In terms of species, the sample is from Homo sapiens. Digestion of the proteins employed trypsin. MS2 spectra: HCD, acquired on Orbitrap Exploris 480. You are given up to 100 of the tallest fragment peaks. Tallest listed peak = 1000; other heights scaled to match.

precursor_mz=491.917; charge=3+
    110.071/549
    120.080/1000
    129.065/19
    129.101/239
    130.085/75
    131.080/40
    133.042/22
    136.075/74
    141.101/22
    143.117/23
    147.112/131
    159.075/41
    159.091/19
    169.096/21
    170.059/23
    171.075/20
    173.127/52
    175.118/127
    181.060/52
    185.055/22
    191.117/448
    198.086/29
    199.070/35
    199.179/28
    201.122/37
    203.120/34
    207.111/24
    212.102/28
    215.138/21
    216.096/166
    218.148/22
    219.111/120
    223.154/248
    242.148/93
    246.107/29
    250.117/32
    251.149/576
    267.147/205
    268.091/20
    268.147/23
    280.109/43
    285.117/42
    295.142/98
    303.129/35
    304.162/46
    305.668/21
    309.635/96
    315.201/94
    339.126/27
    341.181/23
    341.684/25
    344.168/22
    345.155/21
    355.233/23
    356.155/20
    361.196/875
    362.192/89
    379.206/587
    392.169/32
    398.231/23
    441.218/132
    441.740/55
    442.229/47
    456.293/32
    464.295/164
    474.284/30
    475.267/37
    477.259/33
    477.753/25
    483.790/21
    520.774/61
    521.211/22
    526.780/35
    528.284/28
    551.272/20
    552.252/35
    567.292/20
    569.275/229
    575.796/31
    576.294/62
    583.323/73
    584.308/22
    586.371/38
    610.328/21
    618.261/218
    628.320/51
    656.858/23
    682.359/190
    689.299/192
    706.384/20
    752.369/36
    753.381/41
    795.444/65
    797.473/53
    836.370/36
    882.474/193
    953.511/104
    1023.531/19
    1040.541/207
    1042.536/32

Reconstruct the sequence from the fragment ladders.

Precursor: m/z 491.917; charge: 3+; neutral mass: 1472.729 Da.

y ladder from the C-terminus, baseline water + proton = 19.018:
y1 175.118: +156.100 = R
y2 304.162: +129.044 = E
y3 441.218: +137.056 = H
y4 569.275: +128.057 = Q
y5 682.359: +113.084 = L/I
y6 795.444: +113.085 = L/I
y7 882.474: +87.030 = S
y8 953.511: +71.037 = A
y9 1040.541: +87.030 = S
MH+ - last y ion: 433.20 = a gap of unknown composition

These singly charged ions give only part of the sequence: (433.20 Da)SASLLQHER. L stands for leucine or isoleucine, which have the same mass.

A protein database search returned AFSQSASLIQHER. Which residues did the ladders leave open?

The gap of 433.20 is AFSQ, calculated 433.196.
Calculated mass 1472.737 Da; observed 1472.729 Da.

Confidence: 99%
Annotated peaks: Imm-F (120.080); internal-IQH (379.206); Imm-H (110.071); a2 (191.117); y4 (569.275); y9 (1040.541); y7 (882.474); y5 (682.359); y3 (441.218); y1 (175.118); b2 (219.111); y8 (953.511); y6 (795.444); y10-NH3++ (576.294); y9++ (520.774); y7++ (441.740); y11++ (628.320); y2 (304.162); internal-SQS-H2O (285.117); internal-SQS (303.129); y4-NH3 (552.252); y8++ (477.259); y10-H2O++ (575.796); internal-SAS (246.107); y5++ (341.684); internal-LIQ (355.233)